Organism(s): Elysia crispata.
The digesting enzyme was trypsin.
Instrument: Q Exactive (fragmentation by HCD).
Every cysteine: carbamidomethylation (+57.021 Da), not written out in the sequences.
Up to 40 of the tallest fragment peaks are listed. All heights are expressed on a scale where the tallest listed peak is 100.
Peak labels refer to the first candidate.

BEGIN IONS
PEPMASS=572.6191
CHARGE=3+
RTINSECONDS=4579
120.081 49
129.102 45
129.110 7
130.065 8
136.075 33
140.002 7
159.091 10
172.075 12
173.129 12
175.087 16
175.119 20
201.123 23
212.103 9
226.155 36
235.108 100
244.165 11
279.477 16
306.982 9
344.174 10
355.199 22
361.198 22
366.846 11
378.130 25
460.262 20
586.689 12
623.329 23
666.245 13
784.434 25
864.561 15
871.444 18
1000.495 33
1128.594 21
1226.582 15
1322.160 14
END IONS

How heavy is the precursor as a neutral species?
1714.835 Da = 3 × (m/z − 1.00728).

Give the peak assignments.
{"175.119": "y1", "361.198": "y2", "460.262": "y3", "623.329": "y4", "871.444": "y6", "1000.495": "y7", "1128.594": "y8", "378.130": "b3", "344.174": "y2-NH3", "235.108": "a2", "226.155": "int PK", "355.199": "int PKE", "120.081": "immonium F", "136.075": "immonium Y", "159.091": "immonium W"}

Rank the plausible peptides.
DFDIPKEFTYVWR
Confidence: confident

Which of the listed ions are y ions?
y1, y2, y3, y4, y6, y7 and y8.

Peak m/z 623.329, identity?
That peak, m/z 623.329, is y4: the last 4 residues (YVWR), charge 1+.

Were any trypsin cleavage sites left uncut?
Yes: after K6 (1 in all).

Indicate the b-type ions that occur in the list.
b3.